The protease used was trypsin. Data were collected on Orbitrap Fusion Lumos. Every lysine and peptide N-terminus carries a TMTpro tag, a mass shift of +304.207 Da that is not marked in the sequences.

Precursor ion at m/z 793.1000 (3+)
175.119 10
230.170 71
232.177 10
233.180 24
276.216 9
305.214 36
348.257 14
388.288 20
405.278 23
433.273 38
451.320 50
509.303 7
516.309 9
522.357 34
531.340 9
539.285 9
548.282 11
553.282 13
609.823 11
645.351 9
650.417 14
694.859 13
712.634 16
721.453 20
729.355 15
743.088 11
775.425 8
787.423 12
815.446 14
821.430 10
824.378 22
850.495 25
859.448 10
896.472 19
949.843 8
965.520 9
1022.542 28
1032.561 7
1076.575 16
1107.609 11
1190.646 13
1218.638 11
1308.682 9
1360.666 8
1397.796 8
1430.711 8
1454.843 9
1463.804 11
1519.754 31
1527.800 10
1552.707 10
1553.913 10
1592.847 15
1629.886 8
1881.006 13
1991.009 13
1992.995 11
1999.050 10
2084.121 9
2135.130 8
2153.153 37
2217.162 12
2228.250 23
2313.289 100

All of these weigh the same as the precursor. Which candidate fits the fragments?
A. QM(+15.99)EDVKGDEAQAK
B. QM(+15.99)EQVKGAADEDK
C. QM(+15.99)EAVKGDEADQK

A fits best. b and y ions matched to peaks: 12 for A, 2 for B and 2 for C.

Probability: 99%
Annotated peaks: cleaved tag = 305.21 | a1+ = 405.28 | b1+ = 433.27 | y1+ = 451.32 | b2-CH4SO+ = 516.31 | y2+ = 522.36 | b3-CH4SO+ = 645.35 | y3+ = 650.42 | y4+ = 721.45 | p-NH3+++ = 787.42 | b4+ = 824.38 | y5+ = 850.50 | b5-CH4SO+ = 859.45 | y6+ = 965.52 | y7+ = 1022.54 | y8+ = 1454.84 | b8-CH4SO+ = 1463.80 | b8+ = 1527.80 | y9+ = 1553.91 | b9-CH4SO+ = 1592.85